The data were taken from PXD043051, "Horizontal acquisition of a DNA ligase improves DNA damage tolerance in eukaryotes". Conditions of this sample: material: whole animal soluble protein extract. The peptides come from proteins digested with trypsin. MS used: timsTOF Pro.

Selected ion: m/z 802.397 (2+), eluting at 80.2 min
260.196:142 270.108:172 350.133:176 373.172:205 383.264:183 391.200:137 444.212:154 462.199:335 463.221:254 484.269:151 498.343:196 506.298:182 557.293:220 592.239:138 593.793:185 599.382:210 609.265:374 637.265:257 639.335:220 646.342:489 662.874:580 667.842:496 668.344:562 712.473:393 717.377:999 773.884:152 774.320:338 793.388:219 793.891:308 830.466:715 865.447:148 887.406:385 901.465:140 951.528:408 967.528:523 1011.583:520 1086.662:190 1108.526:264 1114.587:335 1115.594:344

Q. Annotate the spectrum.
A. b3 = 270.108 | b8^2 = 444.212 | y7^2 = 484.269 | a6 = 609.265 | b6 = 637.265 | y9^2 = 639.335 | y4 = 646.342 | y10^2 = 667.842 | y10^2 isotope = 668.344 | y5 = 717.377 | y12^2 = 773.884 | b7 = 774.320 | precursor-H2O^2 = 793.388 | precursor-NH3^2 = 793.891 | y6 = 830.466 | b8 = 887.406 | y7 = 967.528 | y8 = 1114.587 | y8 isotope = 1115.594

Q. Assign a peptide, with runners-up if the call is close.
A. GPDGYFHLAWVWR
Confidence: 99%

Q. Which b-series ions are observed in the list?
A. b3, b6, b7 and b8.

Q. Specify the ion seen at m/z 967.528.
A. m/z 967.528 is due to y7, that is, the last 7 residues (HLAWVWR), charge 1+.

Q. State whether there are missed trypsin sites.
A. None present.